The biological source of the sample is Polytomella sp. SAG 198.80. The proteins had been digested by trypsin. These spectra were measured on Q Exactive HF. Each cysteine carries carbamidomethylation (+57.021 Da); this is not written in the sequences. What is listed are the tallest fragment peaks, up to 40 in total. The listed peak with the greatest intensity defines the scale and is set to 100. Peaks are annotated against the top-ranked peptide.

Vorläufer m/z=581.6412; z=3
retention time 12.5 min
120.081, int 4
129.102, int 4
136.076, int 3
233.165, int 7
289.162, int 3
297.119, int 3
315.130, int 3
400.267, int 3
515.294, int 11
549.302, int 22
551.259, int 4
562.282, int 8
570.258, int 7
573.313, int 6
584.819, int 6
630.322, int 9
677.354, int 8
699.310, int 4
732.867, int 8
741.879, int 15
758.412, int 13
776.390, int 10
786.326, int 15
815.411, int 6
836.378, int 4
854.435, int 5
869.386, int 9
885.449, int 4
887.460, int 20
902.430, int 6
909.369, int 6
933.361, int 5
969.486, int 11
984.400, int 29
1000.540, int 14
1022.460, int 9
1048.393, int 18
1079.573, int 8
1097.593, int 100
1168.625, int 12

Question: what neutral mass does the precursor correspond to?
The value is 1741.902 Da, the product of (m/z − 1.00728) and 3.

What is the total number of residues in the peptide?
Peptide length = 15 residues.

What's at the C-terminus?
K = lysine.

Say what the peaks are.
1097.593 -> y9; 549.302 -> y9²⁺; 887.460 -> y7; 741.879 -> y13²⁺; 1000.540 -> y8; 758.412 -> y6; 1168.625 -> y10; 515.294 -> y4; 630.322 -> y5; 1079.573 -> y9-H2O; 677.354 -> y12²⁺; 732.867 -> y13-H2O²⁺; 233.165 -> a2; 815.411 -> y14²⁺; 584.819 -> y10²⁺; 120.081 -> imm(F); 129.102 -> y1-H2O; 400.267 -> y3; 297.119 -> int(EAN-H2O); 315.130 -> int(EAN)

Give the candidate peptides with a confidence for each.
IFEANAPIEKDDRPK
Conf.: very high, 99%

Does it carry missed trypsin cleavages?
Cleavage did not occur after K10; the total is 1.